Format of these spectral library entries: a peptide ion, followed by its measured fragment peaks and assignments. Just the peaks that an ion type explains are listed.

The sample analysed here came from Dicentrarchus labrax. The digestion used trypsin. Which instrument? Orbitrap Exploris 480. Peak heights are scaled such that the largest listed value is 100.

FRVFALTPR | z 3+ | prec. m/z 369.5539
(120.081 72) (imm(F))
(136.590 10) (y2 2+)
(157.108 2) (y1-H2O)
(157.134 5) (int AL-CO)
(158.094 3) (y1-NH3)
(175.119 48) (y1)
(178.108 2) (y3-H2O 2+)
(185.128 2) (int AL)
(187.115 5) (y3 2+)
(187.145 5) (int LT-CO)
(215.138 7) (int LT)
(219.150 3) (int VF-CO)
(234.651 3) (y4-H2O 2+)
(243.655 3) (y4 2+)
(247.145 2) (int VF)
(255.145 20) (y2-NH3)
(270.169 4) (y5-H2O 2+)
(272.172 100) (y2)
(287.149 16) (b2-NH3)
(304.177 23) (b2)
(311.180 4) (b5 2+)
(355.210 4) (y3-H2O)
(356.194 4) (y3-NH3)
(363.552 4) (prec-H2O 3+)
(373.219 77) (y3)
(386.220 5) (b3-NH3)
(403.245 30) (b3)
(468.293 25) (y4-H2O)
(471.289 3) (y8-H2O 2+)
(486.303 46) (y4)
(522.320 17) (a4)
(533.289 2) (b4-NH3)
(539.329 11) (y5-H2O)
(550.315 45) (b4)
(557.341 20) (y5)
(593.356 48) (a5)
(621.351 94) (b5)
(706.440 18) (a6)
(734.433 26) (b6)
Confidence in the match: 0.99

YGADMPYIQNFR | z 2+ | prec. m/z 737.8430
(120.081 2) (imm(F))
(136.076 27) (imm(Y))
(175.119 4) (y1)
(187.072 1) (int AD)
(193.097 4) (a2)
(219.080 1) (int DM-CO)
(221.092 23) (b2)
(233.129 3) (int PY-CO)
(244.093 8) (int GAD)
(247.075 1) (int DM)
(261.123 5) (int PY)
(292.129 7) (b3)
(322.188 2) (y2)
(374.207 2) (int PYI)
(375.133 2) (int GADM)
(407.156 21) (b4)
(419.204 1) (y3-NH3)
(436.229 4) (y3)
(469.248 9) (y7 2+)
(502.267 1) (int PYIQ)
(510.199 2) (a5)
(534.769 1) (y8 2+)
(538.196 2) (b5)
(547.262 1) (y4-NH3)
(564.290 11) (y4)
(677.373 9) (y5)
(840.437 11) (y6)
(920.465 5) (y7-NH3)
(937.489 100) (y7)
(1068.530 14) (y8)
(1183.556 10) (y9)
(1254.603 4) (y10)
(1311.621 6) (y11)
Confidence in the match: 0.99

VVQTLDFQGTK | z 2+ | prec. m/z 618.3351
(120.080 11) (imm(F))
(129.102 30) (y1-H2O)
(130.086 6) (y1-NH3)
(131.081 7) (int GT-CO)
(147.113 13) (y1)
(159.077 6) (int GT)
(171.149 100) (a2)
(186.089 8) (int QG)
(187.143 5) (int TL-CO)
(199.144 32) (b2)
(215.139 8) (int TL)
(228.135 8) (int VQ)
(305.182 22) (y3)
(327.202 10) (b3)
(415.232 5) (y4-H2O)
(416.215 9) (y4-NH3)
(433.242 14) (y4)
(510.261 39) (y9-H2O 2+)
(580.308 29) (y5)
(695.333 44) (y6)
(790.410 9) (y7-H2O)
(808.420 30) (y7)
(891.454 5) (y8-H2O)
(909.465 54) (y8)
(1019.512 14) (y9-H2O)
(1020.503 39) (y9-NH3)
(1037.522 29) (y9)
Confidence in the match: 0.99

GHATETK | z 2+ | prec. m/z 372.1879
(129.102 82) (y1-H2O)
(130.086 49) (y1-NH3)
(147.113 63) (y1)
(167.093 59) (a2)
(195.088 100) (b2)
(230.149 6) (y2-H2O)
(248.114 4) (b3-H2O)
(248.160 19) (y2)
(266.124 18) (b3)
(343.677 37) (y6 2+)
(363.182 5) (prec-H2O 2+)
(367.168 6) (b4)
(460.241 4) (y4-H2O)
(478.249 7) (y4)
(496.214 8) (b5)
(531.280 7) (y5-H2O)
(549.287 72) (y5)
(579.250 6) (b6-H2O)
(597.257 5) (b6)
Confidence in the match: 0.99

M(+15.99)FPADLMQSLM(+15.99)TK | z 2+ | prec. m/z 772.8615
(120.081 94) (imm(F))
(129.102 87) (y1-H2O)
(130.086 34) (y1-NH3)
(147.113 78) (y1)
(267.116 100) (a2)
(284.124 21) (int PAD)
(595.312 18) (y5)
(625.808 18) (y11 2+)
(706.346 19) (y6-NH3)
(854.412 18) (y7)
(1082.529 19) (y9)
(1153.561 15) (y10)
(1186.613 30) (y11-CH4SO)
(1250.616 45) (y11)
Confidence in the match: 0.98

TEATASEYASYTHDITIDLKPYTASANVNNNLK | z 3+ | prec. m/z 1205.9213
(129.102 49) (y1-H2O)
(147.113 6) (y1)
(203.103 14) (a2)
(231.098 29) (b2)
(242.186 8) (y2-H2O)
(302.134 16) (b3)
(330.167 6) (int DIT)
(385.171 11) (b4-H2O)
(403.181 10) (b4)
(456.209 12) (b5-H2O)
(602.328 8) (y5)
(672.289 6) (b7-H2O)
(703.360 17) (y13 2+)
(767.409 7) (y14 2+)
(815.438 8) (y7)
(823.943 9) (y15 2+)
(853.357 6) (b8)
(886.465 6) (y8)
(973.508 11) (y9)
(985.447 6) (b18 2+)
(1044.538 11) (y10)
(1145.589 12) (y11)
(1221.630 7) (y22 2+)
(1346.692 10) (y24 2+)
(1382.210 14) (y25 2+)
(1388.687 11) (y13-NH3)
(1405.711 100) (y13)
(1463.738 13) (y26 2+)
(1528.237 6) (y27 2+)
(1533.797 6) (y14)
(1571.771 11) (y28 2+)
(1640.710 7) (b15)
(1646.885 8) (y15)
(1969.863 11) (b18)
Confidence in the match: 0.99